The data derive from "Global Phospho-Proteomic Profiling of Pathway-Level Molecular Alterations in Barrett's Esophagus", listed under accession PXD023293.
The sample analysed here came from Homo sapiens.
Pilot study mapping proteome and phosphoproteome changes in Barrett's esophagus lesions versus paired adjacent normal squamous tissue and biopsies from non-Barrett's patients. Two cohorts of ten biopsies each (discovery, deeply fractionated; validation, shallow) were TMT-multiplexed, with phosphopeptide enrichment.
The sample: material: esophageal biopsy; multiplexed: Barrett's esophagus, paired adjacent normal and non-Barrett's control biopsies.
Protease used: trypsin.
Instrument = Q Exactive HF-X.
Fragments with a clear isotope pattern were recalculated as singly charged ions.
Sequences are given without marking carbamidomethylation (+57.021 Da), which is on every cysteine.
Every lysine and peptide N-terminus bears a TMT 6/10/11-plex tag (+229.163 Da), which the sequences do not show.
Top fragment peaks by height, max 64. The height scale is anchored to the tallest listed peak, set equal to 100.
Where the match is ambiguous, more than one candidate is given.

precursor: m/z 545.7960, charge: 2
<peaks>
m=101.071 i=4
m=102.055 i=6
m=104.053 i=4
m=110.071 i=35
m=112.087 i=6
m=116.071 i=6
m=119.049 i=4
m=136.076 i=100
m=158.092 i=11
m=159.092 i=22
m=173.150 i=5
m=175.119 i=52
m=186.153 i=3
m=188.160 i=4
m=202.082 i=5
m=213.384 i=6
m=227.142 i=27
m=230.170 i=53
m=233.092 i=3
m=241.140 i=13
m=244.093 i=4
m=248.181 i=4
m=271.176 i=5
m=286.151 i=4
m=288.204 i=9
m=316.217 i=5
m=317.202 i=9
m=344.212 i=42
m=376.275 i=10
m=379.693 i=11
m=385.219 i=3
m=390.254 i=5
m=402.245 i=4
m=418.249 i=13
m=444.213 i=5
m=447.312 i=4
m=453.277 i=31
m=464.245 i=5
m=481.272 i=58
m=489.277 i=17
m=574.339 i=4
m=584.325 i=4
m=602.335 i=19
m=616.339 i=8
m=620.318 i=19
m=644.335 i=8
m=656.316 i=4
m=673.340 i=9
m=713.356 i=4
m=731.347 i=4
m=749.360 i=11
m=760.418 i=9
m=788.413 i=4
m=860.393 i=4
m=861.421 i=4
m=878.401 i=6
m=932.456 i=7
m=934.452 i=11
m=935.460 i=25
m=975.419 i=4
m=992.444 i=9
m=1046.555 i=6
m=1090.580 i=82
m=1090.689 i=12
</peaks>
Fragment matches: 175.119 y1, 673.340 y5, 317.202 b1, 418.249 b2, 602.335 b4, 788.413 b5, 158.092 y1-NH3, 286.151 y2-NH3, 656.316 y5-NH3, 584.325 b4-H2O, 390.254 a2, 574.339 a4, 760.418 a5, 1090.580 precursor, 101.071 imm Q, 112.087 imm R-NH3, 159.092 imm W, 230.170 tag ion
Candidate sequences:
- STPSWQR	high
Modified residues: only the fixed ones
Elemental formula: C45[13C]4H76N13[15N]O14
Monoisotopic mass: 1089.5770 Da
Precursor mass error: +0.4 ppm
From protein: Signal-induced proliferation-associated 1-like protein 1 (SIPA1L1, O43166)
Position in protein: 1200-1206
Organism: Homo sapiens
Measured neutral mass: 1089.577 Da